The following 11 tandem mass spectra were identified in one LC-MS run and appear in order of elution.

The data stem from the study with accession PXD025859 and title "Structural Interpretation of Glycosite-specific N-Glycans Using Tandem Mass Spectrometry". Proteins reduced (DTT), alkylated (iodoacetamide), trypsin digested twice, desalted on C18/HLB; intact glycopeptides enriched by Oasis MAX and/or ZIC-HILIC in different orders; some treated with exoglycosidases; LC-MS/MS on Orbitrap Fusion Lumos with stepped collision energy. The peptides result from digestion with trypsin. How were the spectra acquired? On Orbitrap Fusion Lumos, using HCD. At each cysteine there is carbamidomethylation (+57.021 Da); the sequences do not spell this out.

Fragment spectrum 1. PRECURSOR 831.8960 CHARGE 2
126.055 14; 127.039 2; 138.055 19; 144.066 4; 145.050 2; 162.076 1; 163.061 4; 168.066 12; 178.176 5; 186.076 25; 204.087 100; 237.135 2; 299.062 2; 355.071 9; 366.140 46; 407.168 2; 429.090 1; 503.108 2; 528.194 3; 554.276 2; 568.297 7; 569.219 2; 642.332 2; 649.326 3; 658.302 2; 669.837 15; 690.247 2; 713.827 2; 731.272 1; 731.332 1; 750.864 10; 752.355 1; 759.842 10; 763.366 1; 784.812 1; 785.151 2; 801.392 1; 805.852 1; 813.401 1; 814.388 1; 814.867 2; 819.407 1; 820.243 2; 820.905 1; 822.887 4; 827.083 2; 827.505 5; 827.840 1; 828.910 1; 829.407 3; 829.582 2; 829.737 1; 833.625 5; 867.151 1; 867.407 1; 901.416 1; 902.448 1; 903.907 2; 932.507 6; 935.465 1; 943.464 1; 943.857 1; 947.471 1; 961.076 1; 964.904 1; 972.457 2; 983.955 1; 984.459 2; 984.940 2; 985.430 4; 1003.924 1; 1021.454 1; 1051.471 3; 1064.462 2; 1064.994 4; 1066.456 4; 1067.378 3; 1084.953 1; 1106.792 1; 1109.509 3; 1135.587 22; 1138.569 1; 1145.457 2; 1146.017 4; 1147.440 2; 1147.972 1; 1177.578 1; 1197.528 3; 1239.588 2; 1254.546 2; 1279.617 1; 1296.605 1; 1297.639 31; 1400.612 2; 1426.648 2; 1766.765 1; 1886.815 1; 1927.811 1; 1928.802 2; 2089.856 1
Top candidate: HVMSVHASGDASHTAR (90%)
Formula: C67H107N25O23S
Residues the ladder does not order: M3-V5, G9-D10, A11-R16
Labelled peaks: 822.887: parent-18^2; 1109.509: y11; 1426.648: y14; 972.457: y10; 642.332: y6; 713.827: y14^2; 554.276: b5; 237.135: b2; 814.388: y8; 901.416: y9; 1021.454: b10; 763.366: y15^2

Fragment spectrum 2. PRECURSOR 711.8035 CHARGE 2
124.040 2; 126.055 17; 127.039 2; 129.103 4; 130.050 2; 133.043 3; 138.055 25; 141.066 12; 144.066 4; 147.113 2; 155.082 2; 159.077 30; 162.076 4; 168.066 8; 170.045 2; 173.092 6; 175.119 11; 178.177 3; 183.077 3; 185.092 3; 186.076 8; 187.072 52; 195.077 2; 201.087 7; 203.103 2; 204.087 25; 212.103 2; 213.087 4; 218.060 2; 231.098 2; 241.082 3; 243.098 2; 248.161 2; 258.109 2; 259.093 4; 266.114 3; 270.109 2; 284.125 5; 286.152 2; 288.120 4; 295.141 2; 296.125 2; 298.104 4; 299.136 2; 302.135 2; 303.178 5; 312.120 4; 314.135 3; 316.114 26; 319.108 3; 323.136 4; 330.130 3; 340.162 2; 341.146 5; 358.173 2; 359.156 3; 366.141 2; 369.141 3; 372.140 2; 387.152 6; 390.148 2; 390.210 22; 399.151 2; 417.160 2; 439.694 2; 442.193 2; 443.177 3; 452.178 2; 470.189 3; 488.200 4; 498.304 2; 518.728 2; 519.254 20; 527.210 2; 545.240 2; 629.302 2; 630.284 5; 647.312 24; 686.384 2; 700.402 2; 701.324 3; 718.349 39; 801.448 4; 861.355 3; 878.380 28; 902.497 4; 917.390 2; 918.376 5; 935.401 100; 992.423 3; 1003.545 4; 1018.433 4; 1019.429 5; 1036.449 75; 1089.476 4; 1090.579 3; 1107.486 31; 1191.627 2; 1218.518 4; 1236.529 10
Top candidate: GEEATGCAQESQR (99%)
Formula: C53H87N19O25S
Residues the ladder does not order: G1-E2
Labelled peaks: 935.401: y8; 1036.449: y9; 187.072: b2; 718.349: y6; 1107.486: y10; 159.077: a2; 878.380: y7; 316.114: b3; 647.312: y5; 390.210: y3; 519.254: y4; 175.119: y1; 1236.529: y11; 201.087: int(EA); 173.092: int(AT); 387.152: b4; 303.178: y2; 284.125: int(EAT-18); 918.376: y8-17; 630.284: y5-17; 1019.429: y9-17; 1089.476: y10-18; 1218.518: y11-18; 488.200: b5; 1018.433: y9-18; 298.104: b3-18; 288.120: a3; 312.120: int(EEA-18); 259.093: int(EE); 369.141: b4-18; 359.156: a4; 183.077: int(EA-18); 701.324: y6-17; 133.043: imm(C(cam)); 241.082: int(EE-18); 861.355: y7-17; 470.189: b5-18; 319.108: int(TGC); 330.130: int(EEA); 302.135: int(EAT); 155.082: int(AT-18); 629.302: y5-18; 258.109: int(QE); 527.210: b6-18; 518.728: y9^2; 439.694: y7^2; 390.148: int(ATGC); 545.240: y10-18^2; 218.060: int(GC); 231.098: int(EE-28); 917.390: y8-18; 286.152: y2-17

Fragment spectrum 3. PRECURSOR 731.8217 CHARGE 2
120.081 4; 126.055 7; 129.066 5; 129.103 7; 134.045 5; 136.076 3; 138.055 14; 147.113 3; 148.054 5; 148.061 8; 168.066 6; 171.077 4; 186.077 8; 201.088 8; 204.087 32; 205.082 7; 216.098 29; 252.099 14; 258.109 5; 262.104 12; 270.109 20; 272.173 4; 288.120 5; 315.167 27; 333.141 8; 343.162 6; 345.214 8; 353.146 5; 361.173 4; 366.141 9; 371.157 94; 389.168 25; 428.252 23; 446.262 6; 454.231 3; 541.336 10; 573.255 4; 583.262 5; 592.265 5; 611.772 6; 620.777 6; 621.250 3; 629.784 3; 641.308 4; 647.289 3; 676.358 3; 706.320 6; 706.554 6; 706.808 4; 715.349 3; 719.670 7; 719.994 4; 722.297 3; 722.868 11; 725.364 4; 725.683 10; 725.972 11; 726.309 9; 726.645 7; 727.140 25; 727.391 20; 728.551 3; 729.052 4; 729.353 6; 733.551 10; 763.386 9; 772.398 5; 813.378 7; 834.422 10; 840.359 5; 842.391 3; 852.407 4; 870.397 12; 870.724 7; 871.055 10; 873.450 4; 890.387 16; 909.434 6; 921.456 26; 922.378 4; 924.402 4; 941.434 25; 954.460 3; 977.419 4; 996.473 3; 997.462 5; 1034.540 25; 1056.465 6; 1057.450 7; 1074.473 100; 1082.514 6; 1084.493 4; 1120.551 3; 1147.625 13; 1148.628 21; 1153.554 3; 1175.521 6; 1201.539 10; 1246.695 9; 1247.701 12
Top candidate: (ac)-ASSTPSPATSSNAGAD (99%)
Formula: C57H91N17O28
Residues the ladder does not order: A1-S2, P7-A8, S10-N12
Labelled peaks: 1074.473: y12; 371.157: b4-18; 389.168: b4; 270.109: b3-18; 890.387: y10; 262.104: y3; 1201.539: b13; 333.141: y4; 201.088: b2; 205.082: y2; 1057.450: y12-17; 1175.521: y13; 1056.465: y12-18; 288.120: b3; 134.045: y1; 573.255: b6; 361.173: a4; 977.419: y11; 454.231: int(PSPAT); 621.250: y7; 842.391: b9; 722.297: y8

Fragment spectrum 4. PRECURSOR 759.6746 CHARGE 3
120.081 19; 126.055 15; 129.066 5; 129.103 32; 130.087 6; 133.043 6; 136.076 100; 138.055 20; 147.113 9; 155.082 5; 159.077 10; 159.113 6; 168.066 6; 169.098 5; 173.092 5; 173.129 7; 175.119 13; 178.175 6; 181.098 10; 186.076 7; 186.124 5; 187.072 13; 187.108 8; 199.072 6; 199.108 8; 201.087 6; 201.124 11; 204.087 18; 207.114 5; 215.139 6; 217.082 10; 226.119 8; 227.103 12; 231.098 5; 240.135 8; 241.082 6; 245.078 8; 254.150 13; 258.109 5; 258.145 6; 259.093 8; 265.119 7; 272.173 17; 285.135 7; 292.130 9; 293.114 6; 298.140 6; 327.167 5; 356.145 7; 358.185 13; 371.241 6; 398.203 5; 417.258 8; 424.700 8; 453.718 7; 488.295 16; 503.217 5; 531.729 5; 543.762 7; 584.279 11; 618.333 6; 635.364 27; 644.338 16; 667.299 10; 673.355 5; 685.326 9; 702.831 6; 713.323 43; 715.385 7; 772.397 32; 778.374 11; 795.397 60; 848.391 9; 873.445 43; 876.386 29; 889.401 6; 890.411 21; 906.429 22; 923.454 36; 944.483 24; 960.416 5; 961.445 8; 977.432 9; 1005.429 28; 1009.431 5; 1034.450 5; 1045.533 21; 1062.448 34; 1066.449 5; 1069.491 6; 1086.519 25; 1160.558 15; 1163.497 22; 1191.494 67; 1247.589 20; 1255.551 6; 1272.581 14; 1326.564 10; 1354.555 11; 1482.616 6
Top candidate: SGGRPEEYEGEYQCFARNK (99%)
Formula: C96H141N29O34S
Residues the ladder does not order: S1-R4, P5-E6, R17-N18
Labelled peaks: 136.076: imm(Y); 1191.494: b11; 795.397: y6; 713.323: b7; 923.454: y7; 1062.448: b10; 129.103: y1-18; 876.386: b8; 1005.429: b9; 635.364: y5; 1086.519: y8; 1163.497: a11; 906.429: y7-17; 120.081: imm(F); 488.295: y4; 1272.581: y10; 358.185: b4; 187.072: int(EG); 227.103: int(PE); 778.374: y6-17; 1354.555: b12; 584.279: b6; 159.077: int(EG-28); 1326.564: a12; 147.113: y1; 292.130: int(YQ); 977.432: a9; 848.391: a8; 685.326: a7; 417.258: y3; 259.093: int(EE); 199.108: int(PE-28); 543.762: y8^2; 453.718: y7-17^2; 265.119: int(EY-28); 356.145: int(PEE); 293.114: int(EY); 618.333: y5-17; 1069.491: y8-17; 241.082: int(EE-18); 133.043: imm(C(cam)); 1482.616: b13; 130.087: y1-17; 1255.551: y10-17; 1034.450: a10; 531.729: b10^2; 398.203: y6^2; 960.416: y15^2; 503.217: b9^2; 231.098: int(EE-28)

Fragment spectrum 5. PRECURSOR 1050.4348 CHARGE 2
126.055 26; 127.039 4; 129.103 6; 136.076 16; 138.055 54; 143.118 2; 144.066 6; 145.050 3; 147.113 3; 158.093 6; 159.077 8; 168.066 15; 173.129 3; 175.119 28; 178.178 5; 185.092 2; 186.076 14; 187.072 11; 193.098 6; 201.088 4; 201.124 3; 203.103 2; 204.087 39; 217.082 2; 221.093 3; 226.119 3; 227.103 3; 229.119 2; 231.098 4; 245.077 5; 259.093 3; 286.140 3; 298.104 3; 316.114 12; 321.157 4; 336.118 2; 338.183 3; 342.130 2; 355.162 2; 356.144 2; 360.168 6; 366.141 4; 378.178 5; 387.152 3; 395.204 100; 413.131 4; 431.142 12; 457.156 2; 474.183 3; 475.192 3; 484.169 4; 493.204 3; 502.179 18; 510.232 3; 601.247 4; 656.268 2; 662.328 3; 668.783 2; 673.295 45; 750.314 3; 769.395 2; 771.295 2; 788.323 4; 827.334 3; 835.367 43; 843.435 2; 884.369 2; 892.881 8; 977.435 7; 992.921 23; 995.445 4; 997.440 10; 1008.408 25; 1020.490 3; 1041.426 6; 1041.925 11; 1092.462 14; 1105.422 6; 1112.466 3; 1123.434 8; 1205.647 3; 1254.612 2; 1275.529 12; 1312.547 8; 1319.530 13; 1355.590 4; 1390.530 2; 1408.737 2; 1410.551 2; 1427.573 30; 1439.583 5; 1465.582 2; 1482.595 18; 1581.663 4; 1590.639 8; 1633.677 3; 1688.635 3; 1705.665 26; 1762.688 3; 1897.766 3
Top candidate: DAEDAVYGRDGYDYDGYR (99%)
Formula: C90H122N24O35
Residues the ladder does not order: G8-R9, G11-Y12
Labelled peaks: 395.204: y3; 673.295: y5; 835.367: y14^2; 1427.573: b13; 175.119: y1; 1705.665: b15; 1008.408: y8; 992.921: y17^2; 502.179: b5; 1482.595: y12-17; 136.076: imm(Y); 1092.462: b10; 1319.530: y11-17; 431.142: b4; 316.114: b3; 187.072: b2; 1041.925: parent-17^2; 1312.547: b12; 159.077: a2; 1123.434: y9; 1590.639: b14; 892.881: y15^2; 977.435: b9; 193.098: int(YG-28); 158.093: y1-17; 1105.422: y9-18; 1041.426: parent-18^2; 378.178: y3-17; 245.077: int(ED); 788.323: y6; 601.247: b6; 321.157: y2-17; 413.131: b4-18; 1581.663: y13-17; 201.088: int(AE); 484.169: b5-18; 750.314: y12^2; 474.183: a5; 298.104: b3-18; 493.204: y4-17; 286.140: int(DAV); 1762.688: b16; 387.152: int(AEDA); 510.232: y4; 221.093: int(YG); 1688.635: b15-17; 338.183: y2; 668.783: y11^2; 1410.551: b13-17; 771.295: y6-17; 217.082: int(ED-28); 336.118: int(DGY); 884.369: y15-17^2; 656.268: y5-17

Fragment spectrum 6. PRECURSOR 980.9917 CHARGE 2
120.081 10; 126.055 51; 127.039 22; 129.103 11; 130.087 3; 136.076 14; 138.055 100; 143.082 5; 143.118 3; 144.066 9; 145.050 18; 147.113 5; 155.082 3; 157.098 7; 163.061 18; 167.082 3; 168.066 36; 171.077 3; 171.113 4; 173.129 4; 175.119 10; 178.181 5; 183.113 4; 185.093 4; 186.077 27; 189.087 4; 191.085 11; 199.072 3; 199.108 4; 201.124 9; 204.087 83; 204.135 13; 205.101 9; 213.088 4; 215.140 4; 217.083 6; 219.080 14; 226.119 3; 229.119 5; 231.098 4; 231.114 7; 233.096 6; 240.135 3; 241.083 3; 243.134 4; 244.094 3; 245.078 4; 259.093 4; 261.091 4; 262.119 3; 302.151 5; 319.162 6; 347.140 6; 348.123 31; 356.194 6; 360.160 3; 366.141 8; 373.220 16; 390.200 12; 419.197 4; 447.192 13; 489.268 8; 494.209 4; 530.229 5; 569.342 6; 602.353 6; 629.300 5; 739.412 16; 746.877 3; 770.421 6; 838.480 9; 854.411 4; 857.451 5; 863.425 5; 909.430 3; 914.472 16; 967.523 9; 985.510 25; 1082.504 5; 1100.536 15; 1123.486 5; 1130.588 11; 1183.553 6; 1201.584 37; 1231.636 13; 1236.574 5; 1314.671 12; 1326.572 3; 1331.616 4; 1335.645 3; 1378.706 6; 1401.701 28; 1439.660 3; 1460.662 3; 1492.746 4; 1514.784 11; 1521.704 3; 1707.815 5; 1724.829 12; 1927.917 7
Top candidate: SMEVLSITDAGSGGSPVPTR (99%)
Formula: C81H137N23O31S
Residues the ladder does not order: S1-M2, G13-S15, P16-V17, P18-T19
Labelled peaks: 1201.584: y13; 348.123: b3; 1401.701: y15; 985.510: y11; 373.220: y3; 914.472: y10; 1100.536: y12; 219.080: b2; 447.192: b4; 1314.671: y14; 191.085: a2; 1514.784: y16; 175.119: y1; 569.342: y5; 770.421: y8; 356.194: y3-17; 857.451: y9; 629.300: b6-18; 419.197: a4; 244.094: int(DAG); 360.160: int(MEV)

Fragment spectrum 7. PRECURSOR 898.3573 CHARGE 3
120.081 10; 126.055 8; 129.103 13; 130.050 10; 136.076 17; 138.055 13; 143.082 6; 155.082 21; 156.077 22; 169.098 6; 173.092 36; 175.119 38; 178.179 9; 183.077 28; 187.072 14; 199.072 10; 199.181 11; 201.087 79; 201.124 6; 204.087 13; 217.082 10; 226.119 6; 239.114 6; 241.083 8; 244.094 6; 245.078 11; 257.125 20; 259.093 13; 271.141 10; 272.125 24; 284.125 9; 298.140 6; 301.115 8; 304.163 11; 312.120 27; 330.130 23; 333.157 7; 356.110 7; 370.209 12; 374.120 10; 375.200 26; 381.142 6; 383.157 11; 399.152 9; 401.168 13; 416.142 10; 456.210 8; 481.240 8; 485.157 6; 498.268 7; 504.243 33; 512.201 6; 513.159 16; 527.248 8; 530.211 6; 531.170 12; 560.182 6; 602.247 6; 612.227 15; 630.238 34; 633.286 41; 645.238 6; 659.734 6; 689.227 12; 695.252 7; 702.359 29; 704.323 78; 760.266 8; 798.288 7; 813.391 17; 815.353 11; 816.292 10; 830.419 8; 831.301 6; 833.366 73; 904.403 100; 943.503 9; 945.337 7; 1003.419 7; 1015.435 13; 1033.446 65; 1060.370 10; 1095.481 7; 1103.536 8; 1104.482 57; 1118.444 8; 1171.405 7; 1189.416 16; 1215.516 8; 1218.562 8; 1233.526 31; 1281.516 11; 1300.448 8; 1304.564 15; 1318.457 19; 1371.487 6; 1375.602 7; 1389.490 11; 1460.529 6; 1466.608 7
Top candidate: GGGEDDVGEEDEEAAEAEAEAEEAER (99%)
Formula: C104H157N29O55
Residues the ladder does not order: G1-E4, G8-E10
Labelled peaks: 904.403: y8; 201.087: int(EA); 704.323: y6; 833.366: y7; 1033.446: y9; 1104.482: y10; 633.286: y5; 175.119: y1; 173.092: int(EA-28); 630.238: b7; 504.243: y4; 1233.526: y11; 183.077: int(EA-18); 375.200: y3; 272.125: int(DVG); 330.130: int(DDV); 1318.457: b13; 513.159: b6-18; 1189.416: b12; 612.227: b7-18; 1304.564: y12; 187.072: int(GE); 1015.435: y9-18; 401.168: int(DVGE); 259.093: int(EE); 531.170: b6; 1389.490: b14; 815.353: y7-18; 245.078: int(ED); 304.163: y2; 217.082: int(ED-28); 374.120: int(EED); 1060.370: b11; 416.142: b5; 241.083: int(EE-18); 1300.448: b13-18; 301.115: b4; 1215.516: y11-18; 356.110: int(EED-18); 945.337: b10; 1171.405: b12-18; 798.288: b9-18; 1375.602: y13; 143.082: int(AA); 1460.529: b15; 602.247: a7; 244.094: int(GGE); 1371.487: b14-18

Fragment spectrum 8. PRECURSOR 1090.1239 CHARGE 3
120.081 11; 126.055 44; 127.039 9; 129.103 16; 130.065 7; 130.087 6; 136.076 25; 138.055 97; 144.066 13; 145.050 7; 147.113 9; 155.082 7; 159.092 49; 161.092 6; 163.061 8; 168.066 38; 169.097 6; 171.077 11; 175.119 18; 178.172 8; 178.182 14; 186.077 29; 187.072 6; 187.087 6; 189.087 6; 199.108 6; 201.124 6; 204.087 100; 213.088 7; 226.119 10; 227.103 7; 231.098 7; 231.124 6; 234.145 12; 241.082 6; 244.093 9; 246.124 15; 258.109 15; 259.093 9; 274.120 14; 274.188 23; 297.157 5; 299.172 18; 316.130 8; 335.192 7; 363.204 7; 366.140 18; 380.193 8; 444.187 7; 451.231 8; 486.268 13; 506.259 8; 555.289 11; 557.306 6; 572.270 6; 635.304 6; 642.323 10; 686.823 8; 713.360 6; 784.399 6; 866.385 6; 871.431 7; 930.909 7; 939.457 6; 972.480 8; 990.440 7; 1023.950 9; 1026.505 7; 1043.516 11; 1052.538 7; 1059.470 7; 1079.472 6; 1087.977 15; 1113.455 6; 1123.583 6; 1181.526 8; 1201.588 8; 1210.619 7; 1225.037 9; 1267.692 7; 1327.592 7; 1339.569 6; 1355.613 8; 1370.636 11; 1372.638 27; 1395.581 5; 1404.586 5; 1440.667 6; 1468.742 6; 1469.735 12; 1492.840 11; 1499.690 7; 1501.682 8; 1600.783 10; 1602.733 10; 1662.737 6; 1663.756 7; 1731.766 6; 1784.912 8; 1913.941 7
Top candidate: TSSWEDDSWGAWEETEPREPEEEGNTSK (99%)
Formula: C138H194N36O57
Residues the ladder does not order: T1-S2, S3-E5, D6-W9, P17-E19, P20-E22, G24-N25
Labelled peaks: 1372.638: y12; 129.103: y1-18; 258.109: b3-18; 1087.977: y19^2; 234.145: y2; 171.077: b2-18; 1602.733: y14; 1023.950: y17^2; 147.113: y1; 506.259: y5; 686.823: y12^2; 1355.613: y12-17; 1501.682: y13; 990.440: y9; 930.909: y16^2; 444.187: b4-18; 1059.470: y18^2; 335.192: y3; 161.092: a2; 1339.569: y23^2; 130.087: y1-17; 866.385: y15^2; 1731.766: y15; 635.304: y6; 189.087: b2; 1079.472: y19-17^2; 1395.581: y24-17^2

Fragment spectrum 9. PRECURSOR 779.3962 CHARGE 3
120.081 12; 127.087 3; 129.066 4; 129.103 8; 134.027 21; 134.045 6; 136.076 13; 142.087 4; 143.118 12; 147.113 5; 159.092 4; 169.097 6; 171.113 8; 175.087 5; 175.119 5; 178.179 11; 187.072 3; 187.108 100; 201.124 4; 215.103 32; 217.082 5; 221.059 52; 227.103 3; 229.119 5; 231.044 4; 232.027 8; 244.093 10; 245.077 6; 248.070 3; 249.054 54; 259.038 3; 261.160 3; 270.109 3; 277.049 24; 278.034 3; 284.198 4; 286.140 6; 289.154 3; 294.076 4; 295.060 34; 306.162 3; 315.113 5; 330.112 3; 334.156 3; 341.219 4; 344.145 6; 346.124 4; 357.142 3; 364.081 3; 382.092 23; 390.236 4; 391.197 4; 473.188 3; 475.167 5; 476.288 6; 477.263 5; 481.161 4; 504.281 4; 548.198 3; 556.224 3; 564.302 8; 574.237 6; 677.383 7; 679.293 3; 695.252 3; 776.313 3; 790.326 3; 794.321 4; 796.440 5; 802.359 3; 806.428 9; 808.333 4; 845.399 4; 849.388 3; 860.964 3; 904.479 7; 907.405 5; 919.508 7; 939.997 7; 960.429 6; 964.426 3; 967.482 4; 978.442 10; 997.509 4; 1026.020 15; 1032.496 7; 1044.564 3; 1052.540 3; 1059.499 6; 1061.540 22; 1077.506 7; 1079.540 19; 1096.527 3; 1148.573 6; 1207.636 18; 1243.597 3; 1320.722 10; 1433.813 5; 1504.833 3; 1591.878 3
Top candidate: DVAGDASESALLKCIELSSGSVK (99%)
Formula: C97H166N26O38S
Residues the ladder does not order: D1-V2, G20-V22
Labelled peaks: 187.108: a2; 215.103: b2; 1061.540: y21^2; 1079.540: y10; 1207.636: y11; 1026.020: y20^2; 244.093: int(AGD); 1320.722: y12; 806.428: y8; 129.103: y1-18; 564.302: y6; 939.997: y18^2; 904.479: y17^2; 677.383: y7; 919.508: y9; 286.140: b3; 1433.813: y13; 796.440: y15^2; 147.113: y1; 477.263: y5; 997.509: y19^2; 390.236: y4; 860.964: y16^2; 1052.540: y21-18^2; 1591.878: y15; 1504.833: y14

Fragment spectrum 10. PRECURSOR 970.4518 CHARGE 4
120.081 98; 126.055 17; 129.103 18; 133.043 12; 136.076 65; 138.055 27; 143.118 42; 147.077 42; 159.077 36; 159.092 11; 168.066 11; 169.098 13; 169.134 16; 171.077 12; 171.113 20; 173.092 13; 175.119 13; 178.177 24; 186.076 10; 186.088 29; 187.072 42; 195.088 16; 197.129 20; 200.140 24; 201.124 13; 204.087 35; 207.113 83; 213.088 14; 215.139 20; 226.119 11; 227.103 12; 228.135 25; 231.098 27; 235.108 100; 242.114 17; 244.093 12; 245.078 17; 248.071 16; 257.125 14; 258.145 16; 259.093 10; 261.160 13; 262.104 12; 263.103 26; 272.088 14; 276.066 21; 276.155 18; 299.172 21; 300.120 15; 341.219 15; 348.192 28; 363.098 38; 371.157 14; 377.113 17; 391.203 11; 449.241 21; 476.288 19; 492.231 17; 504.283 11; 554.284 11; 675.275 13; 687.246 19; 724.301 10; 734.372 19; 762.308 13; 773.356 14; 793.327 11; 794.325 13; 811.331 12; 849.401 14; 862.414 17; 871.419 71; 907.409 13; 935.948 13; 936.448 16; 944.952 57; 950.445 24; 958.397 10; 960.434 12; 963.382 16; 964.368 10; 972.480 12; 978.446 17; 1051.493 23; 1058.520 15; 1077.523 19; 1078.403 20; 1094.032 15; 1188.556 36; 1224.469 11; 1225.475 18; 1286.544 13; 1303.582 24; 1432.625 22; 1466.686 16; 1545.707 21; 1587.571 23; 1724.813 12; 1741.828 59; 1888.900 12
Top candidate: AYITCDSFSSATESTAANIFPVLEDHTSENKTDEK (99%)
Formula: C165H252N42O64S
Residues the ladder does not order: A1-Y2, C5-D6, S9-A16, N18-I19, P21-V22, S28-E29, N30-K31, T32-D33, E34-K35
Labelled peaks: 235.108: b2; 120.081: imm(F); 207.113: a2; 871.419: y15^2; 136.076: imm(Y); 1741.828: y15; 944.952: y16^2; 363.098: int(CDS); 1188.556: y10; 159.077: int(SA); 186.088: int(AN); 348.192: b3; 231.098: int(TE); 228.135: int(NI); 200.140: int(NI-28); 1303.582: y11; 950.445: y8; 1051.493: y9; 1432.625: y12; 449.241: b4; 276.066: int(CD); 299.172: int(ANI); 1545.707: y13; 197.129: int(PV); 215.139: int(IT); 734.372: y6; 276.155: y2; 129.103: y1-18; 377.113: int(TCD); 862.414: y15-18^2; 492.231: y4; 245.078: int(ED); 169.134: int(PV-28); 936.448: y16-17^2; 248.071: int(CD-28); 258.145: y2-18; 1058.520: y18^2; 1094.032: y19^2; 213.088: int(TE-18); 257.125: int(AAN); 773.356: y13^2; 1286.544: b12-18; 173.092: int(AT); 935.948: y16-18^2; 261.160: int(IF); 244.093: int(EN); 133.043: imm(C(cam)); 1724.813: y15-17; 1888.900: y16; 811.331: b7; 793.327: b7-18; 554.284: int(PVLED); 724.301: b6; 958.397: b8

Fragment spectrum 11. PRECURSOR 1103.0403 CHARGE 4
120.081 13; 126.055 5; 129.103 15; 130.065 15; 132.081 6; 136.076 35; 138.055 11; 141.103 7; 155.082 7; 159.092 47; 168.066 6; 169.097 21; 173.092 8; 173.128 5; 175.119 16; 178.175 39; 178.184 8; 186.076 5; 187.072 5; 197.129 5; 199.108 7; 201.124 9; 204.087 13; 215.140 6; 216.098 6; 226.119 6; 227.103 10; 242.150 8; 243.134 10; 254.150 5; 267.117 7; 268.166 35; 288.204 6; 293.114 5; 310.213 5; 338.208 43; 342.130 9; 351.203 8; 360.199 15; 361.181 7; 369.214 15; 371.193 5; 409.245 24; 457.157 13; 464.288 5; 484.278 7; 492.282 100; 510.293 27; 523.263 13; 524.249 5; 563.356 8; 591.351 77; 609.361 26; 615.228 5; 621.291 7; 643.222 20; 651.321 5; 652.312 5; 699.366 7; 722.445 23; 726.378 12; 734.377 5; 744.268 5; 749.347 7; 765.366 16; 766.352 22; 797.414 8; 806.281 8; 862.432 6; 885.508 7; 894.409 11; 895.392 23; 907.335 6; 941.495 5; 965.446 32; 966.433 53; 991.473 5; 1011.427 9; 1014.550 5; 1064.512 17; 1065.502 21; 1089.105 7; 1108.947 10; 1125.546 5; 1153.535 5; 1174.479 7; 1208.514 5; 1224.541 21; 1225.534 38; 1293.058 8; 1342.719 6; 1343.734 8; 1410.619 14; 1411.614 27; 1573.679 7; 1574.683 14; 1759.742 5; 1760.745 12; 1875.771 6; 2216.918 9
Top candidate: (pyro)-QILATVIYESQLQLELPAVTPEDDGEYWCVAENQYGQR (90%)
Formula: C196H294N48O66S
Residues the ladder does not order: Q1-L3, S10-L12, Q13-A18, V19-D24, G25-E26, G36-Q37
Labelled peaks: 492.282: b5-18; 591.351: b6-18; 159.092: imm(W); 338.208: b3; 268.166: int(PAV); 136.076: imm(Y); 965.446: y8; 510.293: b5; 609.361: b6; 409.245: b4; 722.445: b7; 1224.541: y10; 169.097: int(PA); 643.222: int(PEDDGE); 1064.512: y9; 175.119: y1; 765.366: y6; 360.199: y3; 369.214: int(PAVT); 1410.619: y11; 457.157: int(PEDD); 523.263: y4; 894.409: y7; 243.134: int(LE); 227.103: int(PE); 201.124: int(TV); 342.130: int(PED); 173.092: int(AT); 242.150: int(QL); 885.508: b8; 484.278: int(LQLE); 199.108: int(TP); 155.082: int(AT-18); 141.103: int(PA-28); 1573.679: y12; 1342.719: b12; 215.140: int(LE-28); 216.098: int(SQ); 173.128: int(TV-28); 293.114: int(YE); 651.321: y5; 371.193: int(QLE); 1759.742: y14; 1208.514: y20^2; 524.249: y9-17^2; 310.213: a3; 1014.550: b9; 187.072: int(GE); 197.129: a2